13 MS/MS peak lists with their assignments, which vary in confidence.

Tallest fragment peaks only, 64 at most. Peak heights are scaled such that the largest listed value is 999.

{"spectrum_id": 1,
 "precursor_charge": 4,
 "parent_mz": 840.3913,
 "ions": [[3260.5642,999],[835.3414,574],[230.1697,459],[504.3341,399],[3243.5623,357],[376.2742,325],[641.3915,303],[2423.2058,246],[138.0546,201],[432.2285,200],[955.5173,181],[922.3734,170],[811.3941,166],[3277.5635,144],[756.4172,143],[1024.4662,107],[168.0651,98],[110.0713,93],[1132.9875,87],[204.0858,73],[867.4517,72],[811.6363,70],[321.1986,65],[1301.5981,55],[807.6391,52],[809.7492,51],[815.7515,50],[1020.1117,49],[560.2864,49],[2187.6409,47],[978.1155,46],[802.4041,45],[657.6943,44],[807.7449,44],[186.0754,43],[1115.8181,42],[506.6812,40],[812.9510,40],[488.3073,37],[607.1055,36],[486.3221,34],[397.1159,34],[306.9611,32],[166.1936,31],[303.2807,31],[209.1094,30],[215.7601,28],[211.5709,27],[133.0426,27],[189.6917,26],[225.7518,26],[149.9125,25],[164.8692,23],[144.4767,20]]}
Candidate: [TMT6plex]-SDGAC[Carbamidomethyl]DSPSS[Phospho]DK[TMT6plex]ENSSQIAQDHQK[TMT6plex] (20%) or [TMT6plex]-SDGAC[Carbamidomethyl]DSPS[Phospho]SDK[TMT6plex]ENSSQIAQDHQK[TMT6plex] (20%) or [TMT6plex]-SDGAC[Carbamidomethyl]DSPSSDK[TMT6plex]ENSS[Phospho]QIAQDHQK[TMT6plex] (20%) or [TMT6plex]-SDGAC[Carbamidomethyl]DSPSSDK[TMT6plex]ENS[Phospho]SQIAQDHQK[TMT6plex] (20%)
The fragments leave the site open.
Peak identities for the first candidate:
- 110.07: imm(H)
- 133.04: imm(C(cam))
- 230.17: cleaved tag
- 321.20: y3++
- 376.27: y1
- 432.23: b2
- 486.32: y2-H2O
- 504.33: y2
- 560.29: b4
- 641.39: y3
- 657.69: y13+++
- 756.42: y4
- 835.34: b6
- 867.45: y5-NH3
- 922.37: b7
- 955.52: y6

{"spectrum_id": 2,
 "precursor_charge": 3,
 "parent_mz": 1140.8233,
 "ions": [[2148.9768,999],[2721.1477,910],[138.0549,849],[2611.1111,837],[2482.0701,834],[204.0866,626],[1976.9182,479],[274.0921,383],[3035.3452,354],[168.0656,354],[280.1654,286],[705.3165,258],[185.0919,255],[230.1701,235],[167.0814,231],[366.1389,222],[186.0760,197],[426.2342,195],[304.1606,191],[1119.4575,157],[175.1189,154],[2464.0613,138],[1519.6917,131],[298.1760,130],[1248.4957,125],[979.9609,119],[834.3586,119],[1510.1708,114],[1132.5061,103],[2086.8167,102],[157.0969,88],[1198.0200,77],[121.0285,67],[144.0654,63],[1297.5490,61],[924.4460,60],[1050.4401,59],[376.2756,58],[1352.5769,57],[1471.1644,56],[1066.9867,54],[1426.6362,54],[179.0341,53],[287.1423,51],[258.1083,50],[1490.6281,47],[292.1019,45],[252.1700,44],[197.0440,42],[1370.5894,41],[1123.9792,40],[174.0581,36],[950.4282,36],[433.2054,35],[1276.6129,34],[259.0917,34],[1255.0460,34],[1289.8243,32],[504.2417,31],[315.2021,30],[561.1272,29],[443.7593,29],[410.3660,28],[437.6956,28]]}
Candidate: [Acetyl]-MLPSLQESMDGDEK[TMT6plex]ELES[Phospho]SEEGGSAEER (95%)
Peak identities:
- 157.10: internal PS-CO
- 167.08: internal PS-H2O
- 174.06: b1
- 175.12: y1
- 185.09: internal PS
- 230.17: cleaved tag
- 258.11: internal QE
- 259.09: internal EE
- 280.17: internal LPS-H2O
- 287.14: b2
- 298.18: internal LPS
- 304.16: y2
- 426.23: internal PSLQ
- 433.21: y3
- 504.24: y4
- 705.32: y7
- 834.36: y8
- 924.45: y15-H3PO4++
- 1050.44: y10
- 1119.46: y11-H3PO4
- 1123.98: y18++
- 1132.51: y19-H3PO4++
- 1198.02: y20-H3PO4++
- 1248.50: y12-H3PO4
- 1426.64: y24-H3PO4++
- 1490.63: y14-H3PO4
- 1510.17: b26-H3PO4++
- 1976.92: y16-H3PO4
- 2148.98: y18-H3PO4
- 2482.07: y21-H3PO4
- 2611.11: y22-H3PO4

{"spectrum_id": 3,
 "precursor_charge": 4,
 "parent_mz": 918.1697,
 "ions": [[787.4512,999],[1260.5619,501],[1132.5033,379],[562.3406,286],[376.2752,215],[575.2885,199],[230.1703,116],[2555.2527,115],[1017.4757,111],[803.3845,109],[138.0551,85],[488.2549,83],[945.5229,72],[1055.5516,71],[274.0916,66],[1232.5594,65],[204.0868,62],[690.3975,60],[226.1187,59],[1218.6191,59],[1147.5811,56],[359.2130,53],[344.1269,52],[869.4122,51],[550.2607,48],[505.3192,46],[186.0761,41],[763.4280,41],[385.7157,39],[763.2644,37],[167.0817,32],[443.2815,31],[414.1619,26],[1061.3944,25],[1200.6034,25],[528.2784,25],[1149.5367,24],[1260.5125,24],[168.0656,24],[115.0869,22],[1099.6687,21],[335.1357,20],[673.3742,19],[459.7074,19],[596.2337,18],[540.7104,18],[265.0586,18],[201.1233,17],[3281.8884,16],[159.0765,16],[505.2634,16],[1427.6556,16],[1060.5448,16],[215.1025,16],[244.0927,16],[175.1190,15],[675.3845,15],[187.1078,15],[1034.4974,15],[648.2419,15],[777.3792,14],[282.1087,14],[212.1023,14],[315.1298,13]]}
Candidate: [TMT6plex]-EESPMDVDQPS[Phospho]PSAQDTQSIASDGTPQGEK[TMT6plex] (55%) or [TMT6plex]-EESPMDVDQPSPSAQDTQS[Phospho]IASDGTPQGEK[TMT6plex] (15%) or [TMT6plex]-EESPMDVDQPSPS[Phospho]AQDTQSIASDGTPQGEK[TMT6plex] (15%) or [TMT6plex]-EESPMDVDQPSPSAQDT[Phospho]QSIASDGTPQGEK[TMT6plex] (10%)
The fragments leave the site open.
Peak identities for the first candidate:
- 159.08: internal SA
- 187.11: internal DV-CO
- 201.12: internal SI
- 215.10: internal DV
- 226.12: internal QP
- 230.17: cleaved tag
- 244.09: internal DQ
- 265.06: internal PS[Phospho]
- 315.13: internal AQD
- 344.13: internal PMD
- 359.21: b1
- 376.28: y1
- 385.72: y5-NH3++
- 488.25: b2
- 505.32: y2
- 562.34: y3
- 575.29: b3
- 648.24: internal PS[Phospho]PSAQ
- 673.37: y4-NH3
- 690.40: y4
- 787.45: y5
- 803.38: b5
- 945.52: y7
- 1017.48: b7
- 1060.54: y8
- 1132.50: b8
- 1147.58: y9
- 1200.60: y10-H2O
- 1218.62: y10
- 1232.56: a9
- 1260.56: b9

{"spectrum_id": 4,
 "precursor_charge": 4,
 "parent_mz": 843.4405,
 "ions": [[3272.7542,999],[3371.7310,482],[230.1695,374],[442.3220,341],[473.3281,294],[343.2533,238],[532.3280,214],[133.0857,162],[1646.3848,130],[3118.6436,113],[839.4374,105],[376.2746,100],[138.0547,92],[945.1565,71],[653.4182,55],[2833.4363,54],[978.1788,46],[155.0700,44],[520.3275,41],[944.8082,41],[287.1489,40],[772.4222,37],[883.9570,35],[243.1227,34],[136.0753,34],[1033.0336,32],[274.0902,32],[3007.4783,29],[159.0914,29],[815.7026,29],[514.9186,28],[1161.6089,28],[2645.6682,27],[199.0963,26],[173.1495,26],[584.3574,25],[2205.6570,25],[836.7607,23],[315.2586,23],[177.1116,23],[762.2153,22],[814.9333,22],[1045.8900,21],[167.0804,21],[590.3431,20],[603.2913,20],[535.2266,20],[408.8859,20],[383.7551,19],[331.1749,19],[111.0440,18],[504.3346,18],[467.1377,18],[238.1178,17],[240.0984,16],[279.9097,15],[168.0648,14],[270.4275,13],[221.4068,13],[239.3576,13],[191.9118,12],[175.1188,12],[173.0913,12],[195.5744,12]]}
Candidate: [TMT6plex]-IVPNIDAGS[Phospho]IISDTERSDDGK[TMT6plex]ESGK[TMT6plex] (45%) or [TMT6plex]-IVPNIDAGSIIS[Phospho]DTERSDDGK[TMT6plex]ESGK[TMT6plex] (35%) or [TMT6plex]-IVPNIDAGSIISDTERS[Phospho]DDGK[TMT6plex]ESGK[TMT6plex] (5%)
The fragments leave the site open.
Peak identities for the first candidate:
- 230.17: cleaved tag
- 315.26: a1
- 343.25: b1
- 376.27: y1
- 442.32: b2
- 520.33: y3
- 532.33: y6++
- 653.42: b4

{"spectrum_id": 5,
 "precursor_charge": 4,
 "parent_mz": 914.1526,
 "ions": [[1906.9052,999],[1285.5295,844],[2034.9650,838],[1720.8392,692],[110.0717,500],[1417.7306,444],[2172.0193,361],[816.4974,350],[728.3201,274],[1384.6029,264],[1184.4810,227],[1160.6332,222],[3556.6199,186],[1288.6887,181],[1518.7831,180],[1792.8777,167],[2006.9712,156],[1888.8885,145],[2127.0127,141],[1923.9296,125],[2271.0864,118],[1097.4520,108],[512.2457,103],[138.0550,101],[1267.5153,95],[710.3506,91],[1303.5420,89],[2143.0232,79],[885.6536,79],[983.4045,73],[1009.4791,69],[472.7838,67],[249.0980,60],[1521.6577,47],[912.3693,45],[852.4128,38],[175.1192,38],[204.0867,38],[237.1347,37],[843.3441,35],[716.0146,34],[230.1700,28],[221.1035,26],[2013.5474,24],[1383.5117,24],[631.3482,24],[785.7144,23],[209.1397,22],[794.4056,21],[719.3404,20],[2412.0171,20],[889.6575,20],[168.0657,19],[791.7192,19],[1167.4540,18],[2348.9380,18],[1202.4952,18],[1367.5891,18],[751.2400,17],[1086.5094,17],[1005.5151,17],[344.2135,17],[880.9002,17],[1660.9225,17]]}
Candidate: [TMT6plex]-NK[TMT6plex]DQSEQETSDADQHVTSNAS[Phospho]DSESSYR (99%)
Peak identities:
- 110.07: imm(H)
- 175.12: y1
- 209.14: internal HV-CO
- 230.17: cleaved tag
- 237.13: internal HV
- 344.21: b1
- 472.78: b4++
- 512.25: y4
- 728.32: y6
- 794.41: b10-H2O++
- 816.50: b3
- 843.34: y7
- 852.41: b11-NH3++
- 889.66: precursor-H3PO4++++
- 912.37: y8-H3PO4
- 983.40: y9-H3PO4
- 1009.48: b14-NH3++
- 1086.51: b15++
- 1097.45: y10-H3PO4
- 1160.63: b6
- 1184.48: y11-H3PO4
- 1285.53: y12-H3PO4
- 1288.69: b7
- 1383.51: y12
- 1384.60: y13-H3PO4
- 1417.73: b8
- 1518.78: b9
- 1521.66: y14-H3PO4
- 1720.84: b11
- 1888.89: b13-H2O
- 1906.91: b13
- 2006.97: a14
- 2034.97: b14
- 2172.02: b15
- 2271.09: b16

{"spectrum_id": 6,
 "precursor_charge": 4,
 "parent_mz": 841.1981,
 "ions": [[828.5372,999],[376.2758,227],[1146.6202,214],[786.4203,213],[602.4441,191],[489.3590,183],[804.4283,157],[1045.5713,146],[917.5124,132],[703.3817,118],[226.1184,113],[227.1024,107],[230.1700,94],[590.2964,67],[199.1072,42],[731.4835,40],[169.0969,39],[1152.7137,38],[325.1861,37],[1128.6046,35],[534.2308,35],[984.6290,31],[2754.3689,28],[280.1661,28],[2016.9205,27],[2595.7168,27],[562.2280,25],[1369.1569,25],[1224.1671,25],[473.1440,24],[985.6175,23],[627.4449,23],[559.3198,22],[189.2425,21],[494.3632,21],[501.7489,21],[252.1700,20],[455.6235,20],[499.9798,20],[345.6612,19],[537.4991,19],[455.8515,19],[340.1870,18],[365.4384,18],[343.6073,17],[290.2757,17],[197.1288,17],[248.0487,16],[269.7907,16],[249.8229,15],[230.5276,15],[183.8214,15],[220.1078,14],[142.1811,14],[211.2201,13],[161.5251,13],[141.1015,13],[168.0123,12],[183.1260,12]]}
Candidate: [TMT6plex]-DGSTLTLQTPSS[Phospho]PILC[Carbamidomethyl]TQPAGVPEILK[TMT6plex] (70%) or [TMT6plex]-DGSTLTLQTPS[Phospho]SPILC[Carbamidomethyl]TQPAGVPEILK[TMT6plex] (15%) or [TMT6plex]-DGSTLTLQTPSSPILC[Carbamidomethyl]T[Phospho]QPAGVPEILK[TMT6plex] (10%)
The fragments leave the site open.
Peak identities for the first candidate:
- 141.10: internal PA-CO
- 169.10: internal PA
- 197.13: internal VP
- 199.11: internal TP
- 226.12: internal QP
- 227.10: internal PE
- 230.17: cleaved tag
- 325.19: internal PAGV
- 340.19: internal PEI
- 376.28: y1
- 489.36: y2
- 562.23: internal PSS[Phospho]PI
- 590.30: b4
- 602.44: y3
- 703.38: b5
- 731.48: y4
- 786.42: b6-H2O
- 804.43: b6
- 828.54: y5
- 917.51: b7
- 984.63: y7
- 1045.57: b8
- 1128.60: b9-H2O
- 1146.62: b9
- 1152.71: y9

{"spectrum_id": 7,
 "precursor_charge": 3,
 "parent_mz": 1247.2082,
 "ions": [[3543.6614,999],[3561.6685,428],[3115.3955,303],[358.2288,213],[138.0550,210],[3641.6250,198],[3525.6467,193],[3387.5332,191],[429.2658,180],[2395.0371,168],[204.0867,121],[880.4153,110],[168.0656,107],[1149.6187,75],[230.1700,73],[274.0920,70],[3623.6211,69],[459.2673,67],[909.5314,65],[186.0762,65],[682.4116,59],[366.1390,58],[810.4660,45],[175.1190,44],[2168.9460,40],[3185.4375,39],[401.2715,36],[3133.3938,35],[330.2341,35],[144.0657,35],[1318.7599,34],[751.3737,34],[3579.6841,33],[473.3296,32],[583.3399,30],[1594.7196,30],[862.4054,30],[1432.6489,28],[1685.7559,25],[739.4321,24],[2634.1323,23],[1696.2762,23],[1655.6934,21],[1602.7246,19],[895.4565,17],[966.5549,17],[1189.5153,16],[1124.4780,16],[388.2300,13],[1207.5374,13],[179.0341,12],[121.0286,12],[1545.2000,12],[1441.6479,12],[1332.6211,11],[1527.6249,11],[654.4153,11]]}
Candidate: [TMT6plex]-QAPGVGAVGGGS[Phospho]PEREEVGAGYNS[Phospho]EDEYEAAAAR (99%)
Peak identities:
- 175.12: y1
- 230.17: cleaved tag
- 330.23: a1
- 358.23: b1
- 388.23: y4
- 401.27: a2
- 429.27: b2
- 459.27: y5
- 583.34: b4
- 654.42: a5
- 682.41: b5
- 739.43: b6
- 751.37: y7
- 810.47: b7
- 862.41: y8-H2O
- 880.42: y8
- 895.46: b17-H3PO4++
- 909.53: b8
- 966.55: b9
- 1124.48: y10
- 1149.62: b12-H3PO4
- 1527.62: y14-H3PO4
- 1655.69: y16-H3PO4
- 2168.95: y20-H3PO4
- 2395.04: y22-H3PO4

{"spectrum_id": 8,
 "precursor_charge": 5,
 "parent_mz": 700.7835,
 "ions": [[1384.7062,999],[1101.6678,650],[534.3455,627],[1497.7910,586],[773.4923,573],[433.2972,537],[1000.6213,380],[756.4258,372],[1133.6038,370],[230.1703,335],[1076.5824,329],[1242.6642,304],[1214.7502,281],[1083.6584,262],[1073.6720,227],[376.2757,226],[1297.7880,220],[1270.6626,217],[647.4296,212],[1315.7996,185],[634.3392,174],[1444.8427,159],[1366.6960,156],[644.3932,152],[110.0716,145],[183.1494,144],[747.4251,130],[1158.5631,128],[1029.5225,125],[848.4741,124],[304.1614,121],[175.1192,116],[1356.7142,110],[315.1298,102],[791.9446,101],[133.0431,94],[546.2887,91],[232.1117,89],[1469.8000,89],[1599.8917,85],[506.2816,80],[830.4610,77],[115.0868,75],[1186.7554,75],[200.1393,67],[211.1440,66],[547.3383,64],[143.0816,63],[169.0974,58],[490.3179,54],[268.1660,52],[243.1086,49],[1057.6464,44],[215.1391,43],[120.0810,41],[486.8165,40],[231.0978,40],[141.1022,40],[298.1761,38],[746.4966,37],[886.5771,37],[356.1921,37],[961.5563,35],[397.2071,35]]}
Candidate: [TMT6plex]-K[TMT6plex]ADLNTITESSAALQNLIEGSEPILEER (99%)
Peak identities:
- 115.09: internal AA-CO
- 143.08: internal AA
- 175.12: y1
- 183.15: internal PI-CO
- 211.14: internal PI
- 215.14: internal TI
- 230.17: cleaved tag
- 231.10: internal TE
- 243.11: internal QN
- 304.16: y2
- 356.19: internal LQN
- 546.29: y4
- 756.43: y6
- 773.49: b3
- 886.58: b4
- 1000.62: b5
- 1029.52: y9
- 1073.67: a6
- 1083.66: b6-H2O
- 1101.67: b6
- 1158.56: y10
- 1186.76: a7
- 1214.75: b7
- 1297.79: b8-H2O
- 1315.80: b8
- 1444.84: b9

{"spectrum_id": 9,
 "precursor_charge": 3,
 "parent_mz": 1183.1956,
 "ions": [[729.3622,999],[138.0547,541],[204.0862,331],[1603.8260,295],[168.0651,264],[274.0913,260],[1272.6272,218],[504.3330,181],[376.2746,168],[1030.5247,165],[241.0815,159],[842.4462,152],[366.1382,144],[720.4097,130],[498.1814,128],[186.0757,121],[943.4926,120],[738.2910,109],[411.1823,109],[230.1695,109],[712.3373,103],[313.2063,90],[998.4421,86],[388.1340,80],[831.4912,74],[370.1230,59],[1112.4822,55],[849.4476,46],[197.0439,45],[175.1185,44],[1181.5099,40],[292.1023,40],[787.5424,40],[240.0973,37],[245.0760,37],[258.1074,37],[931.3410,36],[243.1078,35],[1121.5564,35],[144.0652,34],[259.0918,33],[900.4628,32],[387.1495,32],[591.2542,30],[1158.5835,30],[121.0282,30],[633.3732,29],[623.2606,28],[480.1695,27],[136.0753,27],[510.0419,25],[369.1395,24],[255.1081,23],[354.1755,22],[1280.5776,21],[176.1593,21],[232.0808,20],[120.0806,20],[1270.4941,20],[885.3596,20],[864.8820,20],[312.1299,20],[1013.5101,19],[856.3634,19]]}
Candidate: [TMT6plex]-T[Phospho]PDDFLNSVDEMDTGDTINQSTLPSQQNR (90%)
Peak identities:
- 120.08: imm(F)
- 175.12: y1
- 230.17: cleaved tag
- 411.18: b1
- 623.26: b3
- 712.34: y6-NH3
- 729.36: y6
- 738.29: b4
- 842.45: y7
- 885.36: b5
- 900.46: b6-H3PO4
- 943.49: y8
- 998.44: b6
- 1030.52: y9
- 1112.48: b7
- 1158.58: y10
- 1181.51: b8-H2O
- 1272.63: y11
- 1280.58: b9-H2O

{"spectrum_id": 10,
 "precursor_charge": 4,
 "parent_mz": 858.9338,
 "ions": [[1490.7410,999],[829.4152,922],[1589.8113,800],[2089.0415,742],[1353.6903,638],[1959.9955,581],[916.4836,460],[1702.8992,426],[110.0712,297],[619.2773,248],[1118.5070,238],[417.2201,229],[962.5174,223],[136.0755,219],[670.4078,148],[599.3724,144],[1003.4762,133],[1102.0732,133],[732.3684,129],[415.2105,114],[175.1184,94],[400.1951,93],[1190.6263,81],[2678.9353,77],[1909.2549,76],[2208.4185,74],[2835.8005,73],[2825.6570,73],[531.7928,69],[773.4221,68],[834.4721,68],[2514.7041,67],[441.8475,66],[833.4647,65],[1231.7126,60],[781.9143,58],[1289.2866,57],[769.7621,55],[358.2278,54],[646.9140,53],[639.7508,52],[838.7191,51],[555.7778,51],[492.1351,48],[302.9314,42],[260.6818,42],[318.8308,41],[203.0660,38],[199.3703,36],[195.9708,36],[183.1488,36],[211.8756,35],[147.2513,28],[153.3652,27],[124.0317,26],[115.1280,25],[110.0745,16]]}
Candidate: [TMT6plex]-QLQAYEVEYHVLQEELIDSSPLSDNQR (99%)
Peak identities:
- 110.07: imm(H)
- 136.08: imm(Y)
- 175.12: y1
- 203.07: internal DS
- 358.23: b1
- 400.20: y3-NH3
- 415.21: y7++
- 417.22: y3
- 599.37: b3
- 619.28: y5
- 670.41: b4
- 732.37: y6
- 829.42: y7
- 833.46: b5
- 834.47: b5 isotope
- 962.52: b6
- 1003.48: y9
- 1118.51: y10
- 1190.63: b8
- 1353.69: b9
- 1490.74: b10
- 1589.81: b11
- 1702.90: b12
- 1960.00: b14
- 2089.04: b15

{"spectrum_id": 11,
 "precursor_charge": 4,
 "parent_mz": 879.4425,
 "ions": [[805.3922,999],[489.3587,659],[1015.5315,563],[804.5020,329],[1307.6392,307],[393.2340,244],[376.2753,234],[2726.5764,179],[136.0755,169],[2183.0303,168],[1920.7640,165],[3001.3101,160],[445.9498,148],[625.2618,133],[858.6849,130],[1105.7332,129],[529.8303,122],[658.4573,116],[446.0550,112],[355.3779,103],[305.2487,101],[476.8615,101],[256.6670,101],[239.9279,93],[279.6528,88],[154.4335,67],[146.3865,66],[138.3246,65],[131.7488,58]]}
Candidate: [TMT6plex]-YPDEAPLYEIFSQENLEDNDVSDILK[TMT6plex] (90%)
Peak identities:
- 136.08: imm(Y)
- 376.28: y1
- 393.23: b1
- 489.36: y2
- 804.50: y5
- 805.39: b5
- 1015.53: b7
- 1307.64: b9

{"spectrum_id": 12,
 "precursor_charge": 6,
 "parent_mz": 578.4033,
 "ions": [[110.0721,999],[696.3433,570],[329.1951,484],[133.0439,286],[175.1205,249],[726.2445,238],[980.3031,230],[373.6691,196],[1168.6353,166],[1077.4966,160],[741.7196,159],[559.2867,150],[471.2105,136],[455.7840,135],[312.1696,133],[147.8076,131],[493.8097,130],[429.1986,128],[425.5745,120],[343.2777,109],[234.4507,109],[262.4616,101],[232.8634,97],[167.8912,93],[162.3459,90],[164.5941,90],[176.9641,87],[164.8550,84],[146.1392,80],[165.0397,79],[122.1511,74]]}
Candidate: [TMT6plex]-C[Carbamidomethyl]SC[Carbamidomethyl]HGHSEAC[Carbamidomethyl]EPETGAC[Carbamidomethyl]QGC[Carbamidomethyl]QHHTEGPR (60%)
Peak identities:
- 110.07: imm(H)
- 133.04: imm(C(cam))
- 175.12: y1
- 312.17: y3-NH3
- 329.20: y3
- 559.29: y5
- 696.34: y6

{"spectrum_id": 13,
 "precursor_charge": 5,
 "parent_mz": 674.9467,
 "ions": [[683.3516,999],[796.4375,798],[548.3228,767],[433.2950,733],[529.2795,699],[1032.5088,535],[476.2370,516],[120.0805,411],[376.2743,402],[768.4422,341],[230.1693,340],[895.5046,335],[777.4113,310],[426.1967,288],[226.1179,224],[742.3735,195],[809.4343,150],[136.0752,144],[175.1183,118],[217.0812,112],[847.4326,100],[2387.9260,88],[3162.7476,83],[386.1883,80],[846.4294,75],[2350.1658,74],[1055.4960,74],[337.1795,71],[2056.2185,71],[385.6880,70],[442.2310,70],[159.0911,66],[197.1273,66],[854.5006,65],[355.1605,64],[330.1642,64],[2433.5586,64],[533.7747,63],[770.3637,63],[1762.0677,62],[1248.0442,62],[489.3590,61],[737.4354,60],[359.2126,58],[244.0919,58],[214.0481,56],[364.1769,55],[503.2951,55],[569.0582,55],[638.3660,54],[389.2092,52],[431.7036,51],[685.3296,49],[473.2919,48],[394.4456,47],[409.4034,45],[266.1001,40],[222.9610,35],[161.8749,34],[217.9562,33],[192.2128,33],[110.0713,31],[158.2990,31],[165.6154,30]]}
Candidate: [TMT6plex]-SPDPGIVPQEAPVGNSLSELSEENFDGK[TMT6plex] (90%)
Peak identities:
- 120.08: imm(F)
- 197.13: internal VP
- 217.08: internal SE
- 226.12: internal PQ
- 230.17: cleaved tag
- 244.09: internal EN
- 330.16: internal LSE
- 355.16: internal PQE
- 376.27: y1
- 426.20: internal PQEA
- 433.30: y2
- 529.28: b3
- 548.32: y3
- 683.35: b5
- 768.44: a6
- 796.44: b6
- 809.43: y5
- 895.50: b7

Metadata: Sample species: Homo sapiens. Enzyme used for proteolysis: trypsin. Measured on Q Exactive. Peaks come from MaxQuant's processed lists, in which most multiply charged fragments are given as 1+.